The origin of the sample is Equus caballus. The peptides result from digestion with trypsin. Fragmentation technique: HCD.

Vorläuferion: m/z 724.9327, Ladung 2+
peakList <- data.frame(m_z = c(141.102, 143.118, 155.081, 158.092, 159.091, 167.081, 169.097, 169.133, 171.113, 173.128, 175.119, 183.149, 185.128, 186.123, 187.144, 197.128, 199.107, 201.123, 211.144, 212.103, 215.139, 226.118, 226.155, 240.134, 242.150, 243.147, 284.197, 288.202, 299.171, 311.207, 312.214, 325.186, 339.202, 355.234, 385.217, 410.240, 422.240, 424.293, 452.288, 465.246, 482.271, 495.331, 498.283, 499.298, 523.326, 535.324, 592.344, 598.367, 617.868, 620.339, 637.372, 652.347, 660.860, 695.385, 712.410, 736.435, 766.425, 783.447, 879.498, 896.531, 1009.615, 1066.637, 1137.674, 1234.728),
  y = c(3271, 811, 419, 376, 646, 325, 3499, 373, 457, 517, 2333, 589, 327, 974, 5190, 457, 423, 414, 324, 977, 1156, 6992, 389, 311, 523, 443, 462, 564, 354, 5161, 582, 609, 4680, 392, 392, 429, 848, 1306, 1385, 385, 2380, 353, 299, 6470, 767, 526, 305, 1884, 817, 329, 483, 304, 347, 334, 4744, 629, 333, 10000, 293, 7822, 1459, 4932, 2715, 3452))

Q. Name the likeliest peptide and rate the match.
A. TLPAGLLANVPNLR
Match confidence: 0.99

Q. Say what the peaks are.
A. PA-28 internal 141.102 | GL-28 internal 143.118 | y1-17 158.092 | PA internal 169.097 | GL internal 171.113 | y1 175.119 | LP-28 internal 183.149 | LA internal 185.128 | a2 187.144 | b2-18 197.128 | LP internal 211.144 | PN internal 212.103 | b2 215.139 | PAG internal 226.118 | AGL internal 242.150 | a3 284.197 | y2 288.202 | LAN internal 299.171 | PNL internal 325.186 | LPAG internal 339.202 | AGLL internal 355.234 | y3-17 385.217 | b5-18 422.240 | PAGLL internal 452.288 | y4-17 482.271 | y4 499.298 | PAGLLA internal 523.326 | b6-18 535.324 | y5 598.367 | y12(2+) 617.868 | y6-17 695.385 | y6 712.410 | y7-17 766.425 | y7 783.447 | y8-17 879.498 | y8 896.531 | y9 1009.615 | y10 1066.637 | y11 1137.674 | y12 1234.728

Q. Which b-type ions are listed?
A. b2.

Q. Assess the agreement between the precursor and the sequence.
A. Theory gives m/z 724.9328; the error is then -0.2 ppm.

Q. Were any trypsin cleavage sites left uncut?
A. None.